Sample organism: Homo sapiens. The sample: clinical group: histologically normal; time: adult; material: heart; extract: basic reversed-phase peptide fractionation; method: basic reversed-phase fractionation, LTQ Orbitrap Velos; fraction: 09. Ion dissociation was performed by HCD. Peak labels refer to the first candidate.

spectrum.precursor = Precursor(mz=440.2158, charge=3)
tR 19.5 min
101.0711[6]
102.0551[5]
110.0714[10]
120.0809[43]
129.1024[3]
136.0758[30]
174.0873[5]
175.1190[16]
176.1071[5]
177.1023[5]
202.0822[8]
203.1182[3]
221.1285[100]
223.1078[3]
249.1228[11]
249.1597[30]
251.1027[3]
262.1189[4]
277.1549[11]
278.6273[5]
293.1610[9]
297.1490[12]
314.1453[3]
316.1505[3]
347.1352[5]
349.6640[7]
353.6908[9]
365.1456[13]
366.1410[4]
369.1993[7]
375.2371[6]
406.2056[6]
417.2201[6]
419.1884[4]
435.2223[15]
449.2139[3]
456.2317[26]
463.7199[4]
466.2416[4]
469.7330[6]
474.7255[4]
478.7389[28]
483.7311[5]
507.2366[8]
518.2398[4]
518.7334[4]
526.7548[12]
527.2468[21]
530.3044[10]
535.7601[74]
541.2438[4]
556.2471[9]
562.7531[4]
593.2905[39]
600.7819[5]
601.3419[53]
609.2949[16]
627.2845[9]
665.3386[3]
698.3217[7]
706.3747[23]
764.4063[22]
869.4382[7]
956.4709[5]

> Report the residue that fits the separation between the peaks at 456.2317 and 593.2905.
A residue mass of 137.0589, that of histidine (H), matches the observed gap of 137.0588.

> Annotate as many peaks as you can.
175.1190 -> y(1) | 369.1993 -> y(3) | 456.2317 -> y(4) | 593.2905 -> y(5) | 297.1490 -> y(5)²⁺ | 706.3747 -> y(6) | 353.6908 -> y(6)²⁺ | 869.4382 -> y(7) | 435.2223 -> y(7)²⁺ | 956.4709 -> y(8) | 478.7389 -> y(8)²⁺ | 535.7601 -> y(9)²⁺ | 609.2949 -> y(10)²⁺ | 249.1228 -> b(2) | 469.7330 -> y(8)-H2O²⁺ | 526.7548 -> y(9)-H2O²⁺ | 527.2468 -> y(9)-NH3²⁺ | 600.7819 -> y(10)-NH3²⁺ | 221.1285 -> a(2) | 174.0873 -> int. NS-CO | 202.0822 -> int. NS | 223.1078 -> int. SY-CO | 249.1597 -> int. YL-CO | 251.1027 -> int. SY | 262.1189 -> int. FN | 277.1549 -> int. YL | 347.1352 -> int. NSY-H2O | 365.1456 -> int. NSY | 110.0714 -> Imm-H | 120.0809 -> Imm-F | 136.0758 -> Imm-Y

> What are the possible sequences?
TFNSYLHSGHR (very high, 99%)

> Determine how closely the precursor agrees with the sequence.
The error is +3.1 ppm, given a calculated m/z of 440.2144.

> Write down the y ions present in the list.
y1, y3, y4, y5, y6, y7, y8, y9 and y10.

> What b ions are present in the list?
b2.

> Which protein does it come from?
Cytochrome c oxidase subunit 6A2, mitochondrial (COX6A2, Q02221), residues 44 to 54.